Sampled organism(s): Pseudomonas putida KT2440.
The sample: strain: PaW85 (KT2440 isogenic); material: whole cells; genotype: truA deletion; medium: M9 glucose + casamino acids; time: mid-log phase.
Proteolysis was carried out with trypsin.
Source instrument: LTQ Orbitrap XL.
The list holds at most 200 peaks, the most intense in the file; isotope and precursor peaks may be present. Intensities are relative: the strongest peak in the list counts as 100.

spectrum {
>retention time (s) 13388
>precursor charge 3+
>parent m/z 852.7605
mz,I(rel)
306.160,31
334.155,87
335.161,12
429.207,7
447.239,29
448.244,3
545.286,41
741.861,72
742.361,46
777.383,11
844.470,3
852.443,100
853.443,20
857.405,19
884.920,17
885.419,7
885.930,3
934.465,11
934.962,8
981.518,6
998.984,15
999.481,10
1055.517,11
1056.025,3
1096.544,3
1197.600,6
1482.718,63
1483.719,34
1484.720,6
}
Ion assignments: y5 545.286; y8 +SLV 844.470; y9 +H 981.518; y10 +D 1096.544; y11 +T 1197.600; y14 +PGM 1482.718; y14++ 741.861; y15++ +A 777.383; y17++ +NT 884.920; y18++ +V 934.465; y19++ +E 998.984; y20++ +L 1055.517; b2 +FW 334.155; b3 +L 447.239; a2 306.160; b2 isotope 335.161; b3 isotope 448.244; y14++ isotope 742.361; y17++ isotope 885.419; y18++ isotope 934.962; y19++ isotope 999.481; y20++ isotope 1056.025; y14 isotope 1483.719; y14 2nd isotope 1484.720
Likeliest peptide: FWLLEVNTAPGMTDHSLVPMAAR
Conf.: confident, 99%
Other candidates: none close
Modified residues: none; Molecular formula: C115H178N30O32S2; Calculated mass: 2555.2665 Da; Precursor mass error: -2.7 ppm; Explained intensity: 78%; Source protein: D-alanine--D-alanine ligase B (ddlB, Q88N74); Taxon: Pseudomonas putida